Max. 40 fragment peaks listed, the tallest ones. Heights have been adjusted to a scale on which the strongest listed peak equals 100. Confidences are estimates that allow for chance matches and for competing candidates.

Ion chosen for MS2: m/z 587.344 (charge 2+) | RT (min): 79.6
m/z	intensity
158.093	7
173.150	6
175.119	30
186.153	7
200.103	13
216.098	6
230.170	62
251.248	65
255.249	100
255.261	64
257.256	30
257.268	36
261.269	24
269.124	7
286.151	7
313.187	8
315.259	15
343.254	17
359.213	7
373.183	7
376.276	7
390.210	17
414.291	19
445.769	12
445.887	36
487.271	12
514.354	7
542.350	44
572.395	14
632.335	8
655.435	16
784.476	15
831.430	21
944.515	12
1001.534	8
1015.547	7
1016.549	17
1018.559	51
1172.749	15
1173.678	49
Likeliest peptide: [TMT6plex]-LAQLESQR 0.99
Modified residues: a TMT 6/10/11-plex tag on the N-terminus; Elemental formula: C47[13C]4H89N14[15N]O16; Share of listed intensity explained: 38%; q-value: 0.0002; Precursor neutral mass: 1172.673 Da
Peak annotations:
230.170 → intact tag
1173.678 → precursor
542.350 → b3
175.119 → y1
831.430 → y7
414.291 → b2
390.210 → y3
343.254 → b1
655.435 → b4
784.476 → b5
315.259 → a1
313.187 → AQL internal
632.335 → y5
286.151 → y2-NH3
514.354 → a3
158.093 → y1-NH3
373.183 → y3-NH3

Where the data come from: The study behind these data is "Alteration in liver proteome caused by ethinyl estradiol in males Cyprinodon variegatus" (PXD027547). The sample comes from Cyprinodon variegatus. Digest: trypsin. Instrument used: LTQ Orbitrap Elite.